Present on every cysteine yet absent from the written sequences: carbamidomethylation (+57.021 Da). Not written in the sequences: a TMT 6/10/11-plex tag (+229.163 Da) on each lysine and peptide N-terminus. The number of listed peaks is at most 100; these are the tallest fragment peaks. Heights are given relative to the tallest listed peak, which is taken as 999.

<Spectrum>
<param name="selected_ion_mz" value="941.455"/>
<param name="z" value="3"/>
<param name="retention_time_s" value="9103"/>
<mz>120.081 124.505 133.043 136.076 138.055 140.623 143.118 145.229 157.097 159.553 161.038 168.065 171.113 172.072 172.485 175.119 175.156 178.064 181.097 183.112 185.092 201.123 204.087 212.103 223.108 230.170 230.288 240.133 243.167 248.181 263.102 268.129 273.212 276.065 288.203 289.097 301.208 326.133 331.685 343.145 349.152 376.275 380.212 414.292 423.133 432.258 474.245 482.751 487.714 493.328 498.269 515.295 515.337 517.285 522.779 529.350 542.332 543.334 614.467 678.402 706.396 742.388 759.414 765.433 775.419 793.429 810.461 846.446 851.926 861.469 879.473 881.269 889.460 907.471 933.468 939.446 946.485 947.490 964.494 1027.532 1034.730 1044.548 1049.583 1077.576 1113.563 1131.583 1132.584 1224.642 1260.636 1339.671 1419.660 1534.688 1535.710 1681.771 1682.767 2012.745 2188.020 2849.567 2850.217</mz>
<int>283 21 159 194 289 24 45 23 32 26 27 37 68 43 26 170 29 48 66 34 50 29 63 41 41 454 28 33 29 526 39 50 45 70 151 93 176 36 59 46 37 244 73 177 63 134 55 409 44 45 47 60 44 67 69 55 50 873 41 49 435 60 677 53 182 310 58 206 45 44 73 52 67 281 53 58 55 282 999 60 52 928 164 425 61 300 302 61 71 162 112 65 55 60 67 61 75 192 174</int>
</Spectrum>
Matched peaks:
| m/z | ion |
|---|---|
| 175.12 | y1 +R |
| 288.20 | y2 +L |
| 432.26 | y4 +GS |
| 301.21 | b1 +A |
| 414.29 | b2 +L |
| 543.33 | b3 +E |
| 706.40 | b4 +Y |
| 793.43 | b5 +S |
| 907.47 | b6 +N |
| 964.49 | b7 +G |
| 1077.58 | b8 +I |
| 1224.64 | b9 +F |
| 1339.67 | b10 +D |
| 515.30 | y5-CH4SO |
| 759.41 | y7-CH4SO |
| 846.45 | y8-CH4SO |
| 947.49 | y9-CH4SO |
| 1044.55 | y10-CH4SO |
| 1131.58 | y11-CH4SO |
| 1419.66 | y13-CH4SO |
| 1534.69 | y14-CH4SO |
| 1681.77 | y15-CH4SO |
| 775.42 | b5-H2O |
| 889.46 | b6-H2O |
| 946.49 | b7-H2O |
| 273.21 | a1 |
| 515.34 | a3 |
| 678.40 | a4 |
| 765.43 | a5 |
| 879.47 | a6 |
| 1049.58 | a8 |
| 423.13 | internal-FDC |
| 120.08 | imm(F) |
| 133.04 | imm(C(cam)) |
| 136.08 | imm(Y) |
| 230.17 | intact tag |
| 1132.58 | y11-CH4SO 13C |
| 1682.77 | y15-CH4SO 13C |
Plausible peptides:
1) ALEYSNGIFDCQSPTSPFM(+15.99)GSLR (90%)
Mods: oxidation on M19 | Monoisotopic mass: 2821.3254 Da | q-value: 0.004 | Protein's organism: Homo sapiens | Precursor neutral mass: 2821.343 Da

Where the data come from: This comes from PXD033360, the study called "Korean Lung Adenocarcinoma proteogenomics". In terms of species, the sample is from Homo sapiens. Proteins were cut into peptides with trypsin. Acquired on Q Exactive with HCD.